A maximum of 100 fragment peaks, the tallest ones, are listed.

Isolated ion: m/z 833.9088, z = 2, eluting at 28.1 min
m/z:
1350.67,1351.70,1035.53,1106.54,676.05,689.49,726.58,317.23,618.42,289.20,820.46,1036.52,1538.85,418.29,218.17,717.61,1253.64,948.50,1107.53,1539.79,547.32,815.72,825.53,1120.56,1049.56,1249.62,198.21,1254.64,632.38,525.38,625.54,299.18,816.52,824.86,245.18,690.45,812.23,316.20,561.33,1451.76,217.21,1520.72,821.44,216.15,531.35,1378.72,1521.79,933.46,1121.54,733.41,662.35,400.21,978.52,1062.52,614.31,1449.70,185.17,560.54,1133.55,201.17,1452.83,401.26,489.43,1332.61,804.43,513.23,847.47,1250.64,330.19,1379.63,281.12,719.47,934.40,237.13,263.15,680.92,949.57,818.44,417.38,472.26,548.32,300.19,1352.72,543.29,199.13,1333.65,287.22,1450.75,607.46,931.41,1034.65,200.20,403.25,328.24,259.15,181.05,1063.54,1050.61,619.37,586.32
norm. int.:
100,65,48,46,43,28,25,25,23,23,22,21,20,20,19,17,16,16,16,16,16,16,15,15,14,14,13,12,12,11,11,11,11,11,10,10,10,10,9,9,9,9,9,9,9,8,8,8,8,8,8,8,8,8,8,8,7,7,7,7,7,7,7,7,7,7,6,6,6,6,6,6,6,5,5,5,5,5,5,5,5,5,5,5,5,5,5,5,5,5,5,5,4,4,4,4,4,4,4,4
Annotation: 198.21 [b2-H2O], 201.17 [y2-NH3], 216.15 [b2], 218.17 [y2], 289.20 [y3 or a3], 299.18 [b3-H2O], 317.23 [b3], 400.21 [y4-H2O], 418.29 [y4], 525.38 [b10++], 543.29 [b5-H2O], 547.32 [y5], 548.32 [y5 13C], 561.33 [b5], 614.31 [b6-H2O], 618.42 [y6], 619.37 [y6 13C], 625.54 [b12++], 632.38 [b6], 676.05 [y13++], 689.49 [y7], 690.45 [y7 13C], 719.47 [b7], 726.58 [y14++], 820.46 [y8], 821.44 [y8 13C], 824.86 [p-H2O++], 847.47 [b8], 931.41 [y9-NH3], 948.50 [y9], 949.57 [y9 13C], 978.52 [b9], 1035.53 [y10], 1036.52 [y10 13C], 1049.56 [b10], 1050.61 [b10 13C], 1106.54 [y11], 1107.53 [y11 13C], 1120.56 [b11], 1121.54 [b11 13C], 1249.62 [b12], 1250.64 [b12 13C], 1253.64 [y12], 1254.64 [y12 13C], 1332.61 [y13-H2O], 1350.67 [y13], 1351.70 [y13 13C], 1378.72 [b13], 1379.63 [b13 13C], 1449.70 [b14], 1450.75 [b14 13C], 1451.76 [y14], 1452.83 [y14 13C], 1520.72 [b15], 1538.85 [y15], 1539.79 [y15 13C]
What it could be:
1. KSTPFASQMAAEEAAK (confidence 99%)
Modifications: none | Chemical formula: C71H115N19O25S | Matched intensity: 75% | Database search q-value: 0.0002 | Measured neutral mass: 1665.803 Da | Stretches of unproven order: none

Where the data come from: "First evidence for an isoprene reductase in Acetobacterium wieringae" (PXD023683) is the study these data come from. Proteolysis was carried out with trypsin. Measured on Orbitrap Fusion Lumos (HCD). MS2 resolution: low (0.5 m/z tolerance).